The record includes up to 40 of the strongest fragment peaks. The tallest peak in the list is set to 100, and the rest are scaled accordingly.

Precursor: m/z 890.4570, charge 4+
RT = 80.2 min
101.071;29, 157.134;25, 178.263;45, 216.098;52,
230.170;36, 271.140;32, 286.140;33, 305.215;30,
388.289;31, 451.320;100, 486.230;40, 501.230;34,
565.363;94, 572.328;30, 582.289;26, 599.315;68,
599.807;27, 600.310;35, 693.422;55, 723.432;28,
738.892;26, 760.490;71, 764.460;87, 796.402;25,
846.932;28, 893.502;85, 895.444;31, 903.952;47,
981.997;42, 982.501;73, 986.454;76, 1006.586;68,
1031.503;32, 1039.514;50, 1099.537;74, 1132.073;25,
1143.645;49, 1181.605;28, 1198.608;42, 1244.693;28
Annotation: 451.320 = y1 | 565.363 = y2 | 693.422 = y3 | 764.460 = y4 | 893.502 = y5 | 1006.586 = y6 | 1143.645 = y7 | 572.328 = y7++ | 1244.693 = y8 | 738.892 = y10++ | 796.402 = y11++ | 846.932 = y12++ | 903.952 = y13++ | 981.997 = y15++ | 1039.514 = y16++ | 271.140 = b3 | 486.230 = b5 | 599.315 = b6 | 986.454 = b10 | 1099.537 = b11 | 1198.608 = b12 | 895.444 = y13-NH3++ | 582.289 = b6-NH3 | 216.098 = internal QS | 286.140 = internal GDL | 101.071 = imm Q | 305.215 = intact tag | 982.501 = y15++ isotope
What it could be:
1. AAQSQLSQGDLVVAIDGVNTDTMTHLEAQNK(+304.21) | 0.99
PTMs: a TMTpro tag on K31
Elemental formula: C143[13C]7H249N41[15N]2O54S
Calculated mass: 3557.7956 Da
Error: +0.9 ppm
Protein's organism: Mus musculus
Neutral mass: 3557.799 Da
Order not fixed by the main ion series: A1-Q3, S4-Q5, S7-D10, V13-I15, G17-V18, T22-M23

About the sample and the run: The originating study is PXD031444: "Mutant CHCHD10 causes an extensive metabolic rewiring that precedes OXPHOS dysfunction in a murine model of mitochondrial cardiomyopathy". The sample analysed here came from Mus musculus. Recorded for this sample: material: heart. Proteins were subjected to digestion with trypsin. The fragmentation method was HCD, and the measurements were made on Orbitrap Fusion Lumos.